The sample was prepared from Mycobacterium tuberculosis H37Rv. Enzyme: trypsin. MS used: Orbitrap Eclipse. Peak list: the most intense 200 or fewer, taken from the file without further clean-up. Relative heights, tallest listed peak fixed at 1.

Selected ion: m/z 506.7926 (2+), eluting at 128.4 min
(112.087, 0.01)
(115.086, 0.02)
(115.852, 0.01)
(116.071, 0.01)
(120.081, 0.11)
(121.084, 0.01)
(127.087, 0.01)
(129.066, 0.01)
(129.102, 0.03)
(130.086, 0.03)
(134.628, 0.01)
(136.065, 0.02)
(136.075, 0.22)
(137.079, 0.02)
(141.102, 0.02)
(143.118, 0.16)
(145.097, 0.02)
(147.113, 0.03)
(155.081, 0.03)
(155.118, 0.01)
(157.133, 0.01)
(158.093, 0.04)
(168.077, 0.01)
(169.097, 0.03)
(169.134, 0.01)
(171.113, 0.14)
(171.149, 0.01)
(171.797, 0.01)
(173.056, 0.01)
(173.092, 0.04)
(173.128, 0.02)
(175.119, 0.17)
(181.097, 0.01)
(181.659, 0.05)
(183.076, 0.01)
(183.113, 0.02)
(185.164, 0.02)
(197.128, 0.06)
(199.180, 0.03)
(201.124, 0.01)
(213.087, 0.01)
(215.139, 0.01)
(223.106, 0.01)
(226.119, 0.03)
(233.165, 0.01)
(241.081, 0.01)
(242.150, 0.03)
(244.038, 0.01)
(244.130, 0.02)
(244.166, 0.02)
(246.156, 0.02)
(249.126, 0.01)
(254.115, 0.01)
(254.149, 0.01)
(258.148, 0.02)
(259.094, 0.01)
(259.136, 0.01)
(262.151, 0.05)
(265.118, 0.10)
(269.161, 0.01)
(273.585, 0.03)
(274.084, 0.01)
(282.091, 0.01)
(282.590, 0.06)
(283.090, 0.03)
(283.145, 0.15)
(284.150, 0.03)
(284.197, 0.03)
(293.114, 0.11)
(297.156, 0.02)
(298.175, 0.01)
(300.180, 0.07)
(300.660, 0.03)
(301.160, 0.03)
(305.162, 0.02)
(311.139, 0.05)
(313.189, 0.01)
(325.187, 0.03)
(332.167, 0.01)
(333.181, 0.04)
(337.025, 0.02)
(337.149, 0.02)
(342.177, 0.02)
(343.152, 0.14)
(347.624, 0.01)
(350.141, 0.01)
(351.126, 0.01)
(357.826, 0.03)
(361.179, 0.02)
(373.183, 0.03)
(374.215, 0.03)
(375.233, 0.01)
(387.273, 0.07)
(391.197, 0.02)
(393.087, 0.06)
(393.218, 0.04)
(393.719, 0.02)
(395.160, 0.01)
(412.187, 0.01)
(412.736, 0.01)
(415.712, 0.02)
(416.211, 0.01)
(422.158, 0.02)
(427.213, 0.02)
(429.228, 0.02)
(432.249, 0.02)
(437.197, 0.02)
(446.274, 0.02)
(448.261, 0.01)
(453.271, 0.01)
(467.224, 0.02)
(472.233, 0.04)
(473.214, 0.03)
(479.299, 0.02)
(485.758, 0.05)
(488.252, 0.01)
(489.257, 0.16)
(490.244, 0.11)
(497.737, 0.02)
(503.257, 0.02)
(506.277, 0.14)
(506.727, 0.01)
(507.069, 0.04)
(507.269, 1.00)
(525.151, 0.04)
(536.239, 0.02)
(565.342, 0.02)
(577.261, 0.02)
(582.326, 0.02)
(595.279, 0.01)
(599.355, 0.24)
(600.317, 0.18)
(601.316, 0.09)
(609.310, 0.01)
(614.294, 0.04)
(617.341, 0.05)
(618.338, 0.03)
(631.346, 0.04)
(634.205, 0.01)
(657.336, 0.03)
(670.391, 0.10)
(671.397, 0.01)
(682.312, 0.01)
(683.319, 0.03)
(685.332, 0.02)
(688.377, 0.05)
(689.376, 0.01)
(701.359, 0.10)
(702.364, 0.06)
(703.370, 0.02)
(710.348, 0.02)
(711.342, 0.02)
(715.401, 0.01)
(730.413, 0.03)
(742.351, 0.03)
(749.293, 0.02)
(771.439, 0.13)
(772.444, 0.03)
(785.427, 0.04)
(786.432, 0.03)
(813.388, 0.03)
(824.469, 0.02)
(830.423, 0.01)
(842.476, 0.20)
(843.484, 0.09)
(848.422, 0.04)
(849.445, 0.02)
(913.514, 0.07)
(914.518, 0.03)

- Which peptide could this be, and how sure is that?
  VAATAPDLVR
Estimated confidence: confident, 99%

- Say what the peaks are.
  175.119 is y(1), 387.273 is y(3), 599.355 is y(5), 300.180 is y(5)(2+), 670.391 is y(6), 771.439 is y(7), 842.476 is y(8), 913.514 is y(9), 171.113 is b(2), 242.150 is b(3), 158.093 is y(1)-NH3, 582.326 is y(5)-NH3, 824.469 is y(8)-H2O, 412.736 is y(8)-H2O(2+), 325.187 is b(4)-H2O, 143.118 is a(2), 226.119 is internal AAT-H2O, 244.130 is internal AAT, 112.087 is Imm-R-NH3, 671.397 is y(6) M+1, 772.444 is y(7) M+1, 843.484 is y(8) M+1, 914.518 is y(9) M+1